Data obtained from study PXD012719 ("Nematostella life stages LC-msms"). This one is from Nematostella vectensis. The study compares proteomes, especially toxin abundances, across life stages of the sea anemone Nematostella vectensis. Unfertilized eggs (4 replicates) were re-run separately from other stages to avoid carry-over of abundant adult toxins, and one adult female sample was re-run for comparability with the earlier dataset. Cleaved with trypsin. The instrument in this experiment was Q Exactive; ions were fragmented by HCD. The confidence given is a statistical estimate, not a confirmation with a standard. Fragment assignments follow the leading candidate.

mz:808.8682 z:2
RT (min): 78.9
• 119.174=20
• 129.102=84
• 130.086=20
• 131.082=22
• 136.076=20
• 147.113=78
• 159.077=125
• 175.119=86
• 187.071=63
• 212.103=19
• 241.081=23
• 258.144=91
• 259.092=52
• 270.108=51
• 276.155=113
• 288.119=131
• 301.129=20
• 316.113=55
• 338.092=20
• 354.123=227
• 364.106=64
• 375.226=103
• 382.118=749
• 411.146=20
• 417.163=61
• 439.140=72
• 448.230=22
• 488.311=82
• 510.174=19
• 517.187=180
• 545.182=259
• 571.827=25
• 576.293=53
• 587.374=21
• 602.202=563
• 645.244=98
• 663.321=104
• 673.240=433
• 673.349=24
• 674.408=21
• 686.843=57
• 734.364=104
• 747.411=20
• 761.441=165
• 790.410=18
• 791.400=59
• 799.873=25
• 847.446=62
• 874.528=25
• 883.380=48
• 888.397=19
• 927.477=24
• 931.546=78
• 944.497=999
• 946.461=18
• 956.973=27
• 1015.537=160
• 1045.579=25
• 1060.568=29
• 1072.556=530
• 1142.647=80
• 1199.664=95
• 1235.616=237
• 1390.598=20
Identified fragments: y1 (175.119) | y3 (448.230) | y5 (576.293) | y6 (663.321) | y7 (734.364) | y8 (847.446) | y9 (944.497) | y10 (1015.537) | y11 (1072.556) | y12 (1235.616) | y13 2+ (686.843) | b3 (382.118) | b4 (545.182) | b5 (602.202) | b6 (673.240) | b8 (883.380) | y9-NH3 (927.477) | b3-H2O (364.106) | a3 (354.123) | a4 (517.187) | a6 (645.244) | int(AS-CO) (131.082) | int(AS) (159.077) | int(HY) (301.129) | imm. Y (136.076)
Matches:
1) C[+39.9949]THYGAPLASGALC[+57.0215]R (prob. 0.75)
Precursor neutral mass: 1615.722 Da